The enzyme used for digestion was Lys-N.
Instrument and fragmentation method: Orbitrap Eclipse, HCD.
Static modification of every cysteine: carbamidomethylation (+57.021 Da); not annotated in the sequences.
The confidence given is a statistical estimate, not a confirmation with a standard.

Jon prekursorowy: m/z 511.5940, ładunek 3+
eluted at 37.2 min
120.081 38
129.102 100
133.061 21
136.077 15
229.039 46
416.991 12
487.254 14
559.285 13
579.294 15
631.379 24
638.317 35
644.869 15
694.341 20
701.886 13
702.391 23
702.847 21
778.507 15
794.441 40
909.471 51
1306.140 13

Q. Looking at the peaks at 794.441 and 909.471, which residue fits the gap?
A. Difference 115.030, in line with aspartate (D) (residue mass 115.027).

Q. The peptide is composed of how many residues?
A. 13 residues in total.

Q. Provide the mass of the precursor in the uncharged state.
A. Mass (neutral) 1531.760 Da, computed as (m/z − 1.00728) × 3.

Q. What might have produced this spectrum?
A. KESAAHDYTLREL - 0.99

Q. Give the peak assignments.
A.
* 136.08 = Y immonium
* 487.25 = b5
* 559.29 = y9++
* 631.38 = y5
* 638.32 = y11++
* 694.34 = y12-NH3++
* 702.85 = y12++
* 794.44 = y6
* 909.47 = y7

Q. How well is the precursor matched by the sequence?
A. Error in ppm: -1.9 (calculated m/z 511.5950).

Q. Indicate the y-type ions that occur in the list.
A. y5, y6, y7, y9, y11 and y12.

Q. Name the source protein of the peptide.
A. Tyrosine-protein phosphatase non-receptor type 11 (PTPN11, Q06124), residues 389 to 401.